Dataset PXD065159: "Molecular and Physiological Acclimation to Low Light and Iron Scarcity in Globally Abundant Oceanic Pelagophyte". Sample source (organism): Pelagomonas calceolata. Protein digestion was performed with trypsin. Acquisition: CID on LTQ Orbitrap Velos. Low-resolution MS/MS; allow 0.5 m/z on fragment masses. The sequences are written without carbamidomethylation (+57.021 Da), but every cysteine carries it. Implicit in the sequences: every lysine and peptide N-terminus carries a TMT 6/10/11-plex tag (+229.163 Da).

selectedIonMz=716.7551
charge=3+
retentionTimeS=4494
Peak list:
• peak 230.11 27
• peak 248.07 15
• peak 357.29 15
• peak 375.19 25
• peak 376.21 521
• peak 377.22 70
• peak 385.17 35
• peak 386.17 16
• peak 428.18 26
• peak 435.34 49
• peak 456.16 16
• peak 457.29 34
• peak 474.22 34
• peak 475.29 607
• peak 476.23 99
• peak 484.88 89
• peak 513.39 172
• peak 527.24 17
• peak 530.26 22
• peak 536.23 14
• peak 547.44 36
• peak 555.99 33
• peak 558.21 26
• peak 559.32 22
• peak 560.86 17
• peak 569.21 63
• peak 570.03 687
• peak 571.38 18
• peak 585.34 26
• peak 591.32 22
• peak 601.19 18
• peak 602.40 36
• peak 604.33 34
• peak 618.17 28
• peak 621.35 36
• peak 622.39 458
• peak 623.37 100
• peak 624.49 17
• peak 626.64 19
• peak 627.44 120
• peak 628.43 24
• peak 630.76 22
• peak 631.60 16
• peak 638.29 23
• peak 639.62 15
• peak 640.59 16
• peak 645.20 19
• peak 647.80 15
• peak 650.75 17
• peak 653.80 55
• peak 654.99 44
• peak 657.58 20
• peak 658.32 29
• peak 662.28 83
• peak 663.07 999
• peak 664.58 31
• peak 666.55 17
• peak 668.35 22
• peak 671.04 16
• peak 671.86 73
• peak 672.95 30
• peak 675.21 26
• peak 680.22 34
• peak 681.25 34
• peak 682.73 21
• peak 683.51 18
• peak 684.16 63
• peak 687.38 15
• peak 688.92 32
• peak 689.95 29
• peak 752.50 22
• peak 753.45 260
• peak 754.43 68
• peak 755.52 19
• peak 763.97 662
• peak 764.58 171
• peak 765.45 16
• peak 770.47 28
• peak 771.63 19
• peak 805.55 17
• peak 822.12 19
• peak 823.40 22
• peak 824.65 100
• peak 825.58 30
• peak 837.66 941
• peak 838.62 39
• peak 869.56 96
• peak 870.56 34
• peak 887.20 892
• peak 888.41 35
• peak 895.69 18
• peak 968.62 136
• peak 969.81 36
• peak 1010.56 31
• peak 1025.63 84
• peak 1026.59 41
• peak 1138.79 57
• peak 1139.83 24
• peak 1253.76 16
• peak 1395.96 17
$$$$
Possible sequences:
1. AILENVVGIDAAMFVK 99%
Modifications: only the fixed ones
Formula: C93[13C]8H168N20[15N]2O26S
Calculated mass: 2147.2430 Da
Mass error: +0.2 ppm
From protein: Aminotransferase class I/classII large domain-containing protein (PCAL00307_LOCUS7466, A0A7S3ZS11)
Protein's organism: Pelagomonas calceolata
Precursor neutral mass: 2147.243 Da
Residues the ladder does not order: A1-N5
Peak annotations: 376.21 -> y1 | 457.29 -> y2-H2O | 475.29 -> y2 | 476.23 -> y2 iso1 | 484.88 -> b7++ | 513.39 -> b8++ | 570.03 -> b9++ | 622.39 -> y3 | 623.37 -> y3 iso1 | 627.44 -> b10++ | 663.07 -> b11++ | 752.50 -> b5-H2O | 753.45 -> y4 | 754.43 -> y4 iso1 | 763.97 -> b13++ | 770.47 -> b5 | 824.65 -> y5 | 825.58 -> y5 iso1 | 837.66 -> b14++ | 869.56 -> b6 | 870.56 -> b6 iso1 | 887.20 -> b15++ | 968.62 -> b7 | 969.81 -> b7 iso1 | 1010.56 -> y7 | 1025.63 -> b8 | 1026.59 -> b8 iso1 | 1138.79 -> b9 | 1139.83 -> b9 iso1 | 1253.76 -> b10